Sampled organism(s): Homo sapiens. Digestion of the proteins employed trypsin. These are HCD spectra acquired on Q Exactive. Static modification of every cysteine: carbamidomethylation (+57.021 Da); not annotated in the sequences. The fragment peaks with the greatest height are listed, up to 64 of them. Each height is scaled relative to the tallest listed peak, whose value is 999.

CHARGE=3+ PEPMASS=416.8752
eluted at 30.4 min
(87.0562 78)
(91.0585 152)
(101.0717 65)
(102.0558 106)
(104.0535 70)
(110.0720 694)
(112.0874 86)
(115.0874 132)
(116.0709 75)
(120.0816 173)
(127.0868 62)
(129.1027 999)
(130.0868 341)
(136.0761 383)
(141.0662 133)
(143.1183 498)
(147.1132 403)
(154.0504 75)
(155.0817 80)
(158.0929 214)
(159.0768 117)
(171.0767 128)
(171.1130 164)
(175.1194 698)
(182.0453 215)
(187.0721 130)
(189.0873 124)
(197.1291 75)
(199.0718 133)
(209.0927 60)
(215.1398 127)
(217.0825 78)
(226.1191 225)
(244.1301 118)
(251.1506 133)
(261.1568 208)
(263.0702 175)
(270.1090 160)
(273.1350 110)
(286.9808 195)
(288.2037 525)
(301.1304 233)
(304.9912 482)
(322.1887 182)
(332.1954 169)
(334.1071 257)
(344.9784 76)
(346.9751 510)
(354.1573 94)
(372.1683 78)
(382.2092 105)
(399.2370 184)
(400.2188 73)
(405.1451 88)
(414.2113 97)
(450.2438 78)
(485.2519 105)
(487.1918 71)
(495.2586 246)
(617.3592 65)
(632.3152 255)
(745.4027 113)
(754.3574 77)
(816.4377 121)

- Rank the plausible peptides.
  VADM(ox)ALHYANK
Estimated confidence: very strong, 99%

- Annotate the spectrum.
  y1 (147.1132) | y2 (261.1568) | y3 (332.1954) | y4 (495.2586) | y5 (632.3152) | y6 (745.4027) | y7 (816.4377) | b2 (171.1130) | b7 (754.3574) | y1-18 (129.1027) | y1-17 (130.0868) | y2-17 (244.1301) | a2 (143.1183) | int. ALH (322.1887) | int. ADM(ox) (334.1071) | int. HYA (372.1683) | int. ADM(ox)A (405.1451) | int. ALHY (485.2519) | imm. N (87.0562) | imm. M (104.0535) | imm. H (110.0720) | imm. Y (136.0761)

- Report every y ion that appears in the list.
  y1, y2, y3, y4, y5, y6 and y7.

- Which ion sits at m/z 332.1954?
  The identity of the m/z 332.1954 peak is y3: the last 3 residues (ANK), charge 1+.